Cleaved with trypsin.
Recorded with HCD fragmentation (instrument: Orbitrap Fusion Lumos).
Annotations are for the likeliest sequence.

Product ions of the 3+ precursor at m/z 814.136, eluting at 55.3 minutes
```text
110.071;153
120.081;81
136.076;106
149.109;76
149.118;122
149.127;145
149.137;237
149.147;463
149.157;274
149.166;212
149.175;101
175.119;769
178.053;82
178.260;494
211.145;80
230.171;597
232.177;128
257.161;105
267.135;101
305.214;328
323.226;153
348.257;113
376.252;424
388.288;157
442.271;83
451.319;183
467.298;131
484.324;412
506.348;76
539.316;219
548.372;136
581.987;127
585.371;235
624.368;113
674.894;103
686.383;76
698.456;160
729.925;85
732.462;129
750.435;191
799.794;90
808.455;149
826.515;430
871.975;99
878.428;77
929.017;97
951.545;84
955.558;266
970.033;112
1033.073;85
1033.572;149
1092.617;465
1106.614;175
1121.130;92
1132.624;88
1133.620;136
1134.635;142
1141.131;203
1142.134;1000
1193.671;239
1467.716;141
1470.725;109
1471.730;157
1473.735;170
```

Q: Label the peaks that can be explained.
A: 175.119 y1 +R, 484.324 y4 +PLV, 585.371 y5 +T, 698.456 y6 +L, 826.515 y7 +Q, 955.558 y8 +E, 1092.617 y9 +H, 1193.671 y10 +T, 951.545 y13²⁺ +FEK[TMTpro], 1033.073 y14²⁺ +Y, 376.252 b1 +[TMTpro]-A, 539.316 b2 +Y, 686.383 b3 +F, 624.368 b5²⁺ +EK[TMTpro], 674.894 b6²⁺ +T, 871.975 b9²⁺ +HEQ, 257.161 y2-NH3, 467.298 y4-NH3, 970.033 b11-H2O²⁺, 348.257 a1, 808.455 parent-NH3³⁺, 211.145 int(PL), 110.071 H immonium, 120.081 F immonium, 136.076 Y immonium, 305.214 cleaved tag, 1033.572 y14²⁺ 13C

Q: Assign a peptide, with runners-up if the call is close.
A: [TMTpro]-AYFEK[TMTpro]THEQLTPLVR
Posterior probability: 0.99

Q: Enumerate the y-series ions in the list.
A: y1, y4, y5, y6, y7, y8, y9, y10, y13 and y14.

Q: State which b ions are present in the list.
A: b1, b2, b3, b5, b6 and b9.